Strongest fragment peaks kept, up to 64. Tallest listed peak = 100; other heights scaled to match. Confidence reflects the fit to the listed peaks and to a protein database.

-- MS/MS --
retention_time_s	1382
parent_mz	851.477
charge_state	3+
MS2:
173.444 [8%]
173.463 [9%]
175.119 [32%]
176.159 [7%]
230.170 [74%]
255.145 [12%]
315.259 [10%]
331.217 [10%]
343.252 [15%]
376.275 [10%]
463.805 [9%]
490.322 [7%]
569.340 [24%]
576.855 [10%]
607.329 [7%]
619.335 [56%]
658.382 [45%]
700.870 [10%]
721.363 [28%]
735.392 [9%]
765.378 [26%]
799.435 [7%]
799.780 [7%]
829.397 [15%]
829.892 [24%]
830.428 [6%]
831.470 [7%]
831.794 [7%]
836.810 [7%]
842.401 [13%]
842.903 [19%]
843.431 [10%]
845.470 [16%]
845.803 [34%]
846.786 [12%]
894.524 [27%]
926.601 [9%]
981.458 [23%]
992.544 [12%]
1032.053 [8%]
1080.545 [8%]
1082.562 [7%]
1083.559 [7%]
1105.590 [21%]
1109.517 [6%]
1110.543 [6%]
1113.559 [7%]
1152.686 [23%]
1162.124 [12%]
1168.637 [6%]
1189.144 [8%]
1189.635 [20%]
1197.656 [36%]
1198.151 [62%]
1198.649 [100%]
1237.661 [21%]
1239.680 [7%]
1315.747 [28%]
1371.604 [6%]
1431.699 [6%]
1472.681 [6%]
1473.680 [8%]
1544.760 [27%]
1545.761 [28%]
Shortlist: {"[TMT6plex]-LFC[Carbamidomethyl]DK[TMT6plex]DYPEK[TMT6plex]PPTVR": "firm"}
Mods: a TMT 6/10/11-plex tag on the N-terminus, carbamidomethylation on C3, a TMT 6/10/11-plex tag on K5 and a TMT 6/10/11-plex tag on K10 | Calculated monoisotopic mass: 2551.4077 Da | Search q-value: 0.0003 | Precursor neutral mass: 2551.409 Da | Order taken from the database: C3-D4, K5-D6, P8-E9, P11-V14
Matched peaks:
230.170,whole tag
619.335,b6^2
658.382,y9^2
845.803,p-NH3^3
175.119,y1
1315.747,y9
894.524,y11^2
765.378,b4
569.340,y5
1152.686,y8
1237.661,b6
1105.590,y14^2
1189.635,b14^2
845.470,p-H2O^3
343.252,b1
992.544,b10^2
315.259,a1
700.870,b7^2
576.855,y8^2
463.805,y6^2
926.601,y6
1032.053,y13^2
490.322,b2

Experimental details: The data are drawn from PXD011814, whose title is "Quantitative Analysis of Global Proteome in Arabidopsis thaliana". The sample is from Arabidopsis thaliana. Experimental condition: material: seedling. The digesting enzyme was trypsin. These are HCD spectra acquired on Q Exactive.